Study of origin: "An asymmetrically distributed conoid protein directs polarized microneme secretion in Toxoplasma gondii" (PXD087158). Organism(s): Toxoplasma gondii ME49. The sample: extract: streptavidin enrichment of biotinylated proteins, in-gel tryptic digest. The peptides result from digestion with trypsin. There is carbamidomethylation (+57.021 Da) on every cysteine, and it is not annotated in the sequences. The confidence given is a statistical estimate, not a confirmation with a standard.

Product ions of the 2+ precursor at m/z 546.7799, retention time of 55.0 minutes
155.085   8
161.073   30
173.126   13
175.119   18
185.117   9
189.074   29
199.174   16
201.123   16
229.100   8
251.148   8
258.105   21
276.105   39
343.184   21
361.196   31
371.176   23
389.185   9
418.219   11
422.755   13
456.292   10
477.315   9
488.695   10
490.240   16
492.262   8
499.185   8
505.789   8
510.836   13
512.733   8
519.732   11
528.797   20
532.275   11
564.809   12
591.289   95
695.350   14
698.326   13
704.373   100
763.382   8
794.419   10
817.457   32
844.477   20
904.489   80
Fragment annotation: a2+ (161.07), y1+ (175.12), int(SL) (201.12), y2+ (361.20), b4-H2O+ (371.18), b4+ (389.19), y3+ (490.24), y4+ (591.29), y5+ (704.37), y6+ (817.46), y7+ (904.49)
Hits:
1. GMSLITEWR: confident, 99%
PTMs: none; Molecular formula: C48H77N13O14S; Precursor mass error: +1.7 ppm; Share of listed intensity explained: 54%; Order taken from the database: G1-M2